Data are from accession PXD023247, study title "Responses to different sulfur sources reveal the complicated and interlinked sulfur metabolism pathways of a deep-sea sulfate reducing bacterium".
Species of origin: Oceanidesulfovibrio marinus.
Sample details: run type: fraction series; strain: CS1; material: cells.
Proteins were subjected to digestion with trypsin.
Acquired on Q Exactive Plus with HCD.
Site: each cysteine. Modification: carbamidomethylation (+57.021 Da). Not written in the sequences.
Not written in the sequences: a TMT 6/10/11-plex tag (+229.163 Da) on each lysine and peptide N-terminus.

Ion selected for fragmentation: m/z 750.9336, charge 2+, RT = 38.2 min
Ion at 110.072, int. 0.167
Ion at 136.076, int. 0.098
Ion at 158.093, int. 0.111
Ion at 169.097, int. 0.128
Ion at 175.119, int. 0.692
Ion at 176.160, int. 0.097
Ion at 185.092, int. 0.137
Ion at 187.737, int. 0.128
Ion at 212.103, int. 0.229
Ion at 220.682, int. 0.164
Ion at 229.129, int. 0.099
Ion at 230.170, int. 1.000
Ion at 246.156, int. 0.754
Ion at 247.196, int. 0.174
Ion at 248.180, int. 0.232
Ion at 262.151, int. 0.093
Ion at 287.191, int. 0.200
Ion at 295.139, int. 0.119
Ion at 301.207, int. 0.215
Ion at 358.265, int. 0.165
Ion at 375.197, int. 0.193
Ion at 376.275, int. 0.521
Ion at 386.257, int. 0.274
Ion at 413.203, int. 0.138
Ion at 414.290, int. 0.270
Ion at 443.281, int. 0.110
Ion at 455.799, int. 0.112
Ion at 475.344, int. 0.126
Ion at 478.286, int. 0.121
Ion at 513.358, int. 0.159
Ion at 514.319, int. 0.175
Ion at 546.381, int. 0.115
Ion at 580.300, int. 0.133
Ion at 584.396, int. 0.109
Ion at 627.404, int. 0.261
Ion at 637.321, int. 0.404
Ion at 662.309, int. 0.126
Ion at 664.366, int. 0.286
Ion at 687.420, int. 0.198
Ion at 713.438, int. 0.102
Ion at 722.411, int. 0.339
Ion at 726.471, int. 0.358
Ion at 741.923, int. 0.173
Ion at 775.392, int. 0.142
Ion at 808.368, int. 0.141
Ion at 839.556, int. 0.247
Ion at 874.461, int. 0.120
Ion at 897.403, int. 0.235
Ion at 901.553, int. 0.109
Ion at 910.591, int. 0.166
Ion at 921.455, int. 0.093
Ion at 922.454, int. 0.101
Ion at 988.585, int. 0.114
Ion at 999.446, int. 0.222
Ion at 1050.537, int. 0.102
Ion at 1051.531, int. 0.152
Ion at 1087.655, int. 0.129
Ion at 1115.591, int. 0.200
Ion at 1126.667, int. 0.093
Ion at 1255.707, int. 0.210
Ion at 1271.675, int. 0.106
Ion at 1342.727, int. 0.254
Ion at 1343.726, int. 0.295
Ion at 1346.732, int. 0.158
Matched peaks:
  158.09 y1-NH3
  175.12 y1
  229.13 y2-NH3
  230.17 whole tag
  246.16 y2
  287.19 b1
  358.27 a2
  375.20 y3
  386.26 b2
  443.28 b3
  514.32 b4
  627.40 b5
  662.31 y6
  726.47 b6
  741.92 p-H2O(2+)
  775.39 y7
  839.56 b7
  874.46 y8
  910.59 b8
  1126.67 b10
  1255.71 b11
Leading candidate: GVGALVIASEEAR - 99%
Modifications: only the fixed ones; Chemical formula: C62[13C]4H114N17[15N]O21; Monoisotopic mass: 1499.8510 Da; Precursor mass error: +1.1 ppm; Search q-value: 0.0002; Protein match: cysteine desulfurase (DQK91_13070, A0A6P1ZGE8); Residues: 211-223; Taxon: Oceanidesulfovibrio marinus; Measured neutral mass: 1499.853 Da; Residues whose order the peaks leave open: S9-E10